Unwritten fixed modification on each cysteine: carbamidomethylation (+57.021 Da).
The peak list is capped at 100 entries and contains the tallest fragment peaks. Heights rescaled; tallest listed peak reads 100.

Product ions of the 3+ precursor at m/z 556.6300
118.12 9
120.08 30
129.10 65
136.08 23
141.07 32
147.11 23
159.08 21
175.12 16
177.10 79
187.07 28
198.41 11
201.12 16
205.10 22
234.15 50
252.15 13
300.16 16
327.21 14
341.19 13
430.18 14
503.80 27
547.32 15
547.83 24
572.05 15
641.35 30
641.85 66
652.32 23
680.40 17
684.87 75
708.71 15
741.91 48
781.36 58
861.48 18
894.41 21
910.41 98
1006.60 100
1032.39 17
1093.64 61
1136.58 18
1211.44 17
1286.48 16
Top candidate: ADLSGMSPTKGLYLSK 99%
Elemental formula: C73H122N18O24S
Calculated mass: 1666.8600 Da
Precursor error: +4.9 ppm
Share of listed intensity explained: 46%
Bonds covered: 8 of 15
Observed mass: 1666.868 Da
Order not shown by the fragments: A1-D2, G5-M6, P8-K10, G11-L14
Peak identities: 1006.60 = y9; 684.87 = y13++; 129.10 = y1-H2O; 1093.64 = y10; 234.15 = y2; 641.35 = y12++; 187.07 = b2; 503.80 = y9++; 652.32 = b13-H2O++; 147.11 = y1; 136.08 = Imm-Y; 159.08 = a2; 680.40 = y6; 300.16 = b3; 547.32 = y10++; 327.21 = PTK internal

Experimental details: The sample derives from Homo sapiens. The protease used was trypsin. Fragmentation technique: HCD.